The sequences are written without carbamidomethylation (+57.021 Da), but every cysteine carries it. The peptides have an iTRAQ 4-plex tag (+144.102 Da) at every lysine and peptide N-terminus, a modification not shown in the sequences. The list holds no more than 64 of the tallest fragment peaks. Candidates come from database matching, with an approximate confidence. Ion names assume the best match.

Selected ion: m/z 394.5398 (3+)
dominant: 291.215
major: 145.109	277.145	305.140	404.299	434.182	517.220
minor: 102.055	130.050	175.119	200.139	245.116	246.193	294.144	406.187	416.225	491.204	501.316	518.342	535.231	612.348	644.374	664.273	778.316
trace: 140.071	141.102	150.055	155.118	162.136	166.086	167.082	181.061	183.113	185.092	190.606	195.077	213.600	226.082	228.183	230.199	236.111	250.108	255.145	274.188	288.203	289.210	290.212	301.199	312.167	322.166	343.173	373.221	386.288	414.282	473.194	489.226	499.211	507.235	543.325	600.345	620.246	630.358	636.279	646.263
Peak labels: 291.215: y1, 404.299: y2, 518.342: y3, 305.140: b1, 434.182: b2, 535.231: b3, 664.273: b4, 778.316: b5, 274.188: y1-17, 386.288: y2-18, 501.316: y3-17, 630.358: y4-17, 517.220: b3-18, 646.263: b4-18, 277.145: a1, 406.187: a2, 507.235: a3, 636.279: a4, 102.055: imm. E, 145.109: tag ion
Match: CETENIK 0.99
Modified residues: only the fixed ones | Intensity explained: 69% | Backbone bonds with an ion: 6 of 6 | Protein match: CUB and zona pellucida-like domain-containing protein 1 (Cuzd1, P70412) | Protein's organism: Mus musculus | Order taken from the database: none

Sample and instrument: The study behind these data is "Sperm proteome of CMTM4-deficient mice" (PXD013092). Sample organism: Mus musculus. The proteins underwent trypsin digestion. The spectra were recorded on Q Exactive.